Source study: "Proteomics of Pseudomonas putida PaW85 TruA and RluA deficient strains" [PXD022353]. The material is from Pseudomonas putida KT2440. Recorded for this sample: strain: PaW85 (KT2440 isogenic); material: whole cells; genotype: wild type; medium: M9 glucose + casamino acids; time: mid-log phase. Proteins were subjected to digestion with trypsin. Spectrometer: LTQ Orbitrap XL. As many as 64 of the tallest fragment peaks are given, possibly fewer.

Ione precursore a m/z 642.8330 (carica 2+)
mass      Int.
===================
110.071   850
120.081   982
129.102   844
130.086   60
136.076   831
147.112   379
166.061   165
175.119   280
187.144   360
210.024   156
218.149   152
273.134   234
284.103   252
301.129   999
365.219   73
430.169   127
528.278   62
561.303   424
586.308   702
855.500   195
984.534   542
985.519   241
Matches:
- YHETLIYFAK (99%)
Monoisotopic mass: 1283.6550 Da | Mass error: -2.8 ppm | Explained intensity: 76% | Bond coverage: 7 of 9 | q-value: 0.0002 | Source protein: Uncharacterized protein (PP_1788, Q88LY8) | Organism: Pseudomonas putida | Observed mass: 1283.651 Da | Order not fixed by the main ion series: T4-I6
Fragment ions: y1+ +K = 147.112, y2+ +A = 218.149, y3+ +F = 365.219, y4+ +Y = 528.278, y7+ +TLI = 855.500, y8+ +E = 984.534, y9++ +H = 561.303, b2+ +YH = 301.129, b3+ +E = 430.169, y1-H2O+ = 129.102, y1-NH3+ = 130.086, a2+ = 273.134, immonium H = 110.071, immonium F = 120.081, immonium Y = 136.076